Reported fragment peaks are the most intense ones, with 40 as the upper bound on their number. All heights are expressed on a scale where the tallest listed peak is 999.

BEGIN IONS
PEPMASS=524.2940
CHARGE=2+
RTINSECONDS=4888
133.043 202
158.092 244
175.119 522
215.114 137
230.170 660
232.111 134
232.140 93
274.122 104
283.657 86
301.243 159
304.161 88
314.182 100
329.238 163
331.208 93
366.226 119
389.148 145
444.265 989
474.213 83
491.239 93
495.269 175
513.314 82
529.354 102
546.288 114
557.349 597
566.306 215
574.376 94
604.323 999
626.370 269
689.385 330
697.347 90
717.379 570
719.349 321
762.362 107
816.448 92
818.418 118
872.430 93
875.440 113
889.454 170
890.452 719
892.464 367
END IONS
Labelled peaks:
604.323 → y5
444.265 → b2
230.170 → cleaved tag
557.349 → b3
717.379 → b4
175.119 → y1
689.385 → a4
719.349 → y6
158.092 → y1-NH3
133.043 → imm C(cam)
329.238 → b1
301.243 → a1
389.148 → internal-DLC[Carbamidomethyl]
215.114 → y2-NH3
274.122 → internal-LC[Carbamidomethyl]
529.354 → a3
314.182 → y3-NH3
232.140 → y2
491.239 → y4
331.208 → y3
816.448 → b5
474.213 → y4-NH3
First choice: [TMT6plex]-VDLC[Carbamidomethyl]VGR
Confidence in the match: 0.99
PTMs: a TMT 6/10/11-plex tag on the N-terminus and carbamidomethylation on C4; Error: -1.1 ppm; Neutral mass: 1046.573 Da

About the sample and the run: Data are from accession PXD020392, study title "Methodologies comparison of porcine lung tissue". Species sampled: Sus scrofa domesticus. Conditions of this sample: material: lung tissue; tmt mix: control and hydrogen sulfide inhalation lung samples; fraction: fraction 4. Proteins were digested with trypsin. The mass spectrometer used was Orbitrap Fusion Lumos, with HCD as the fragmentation method.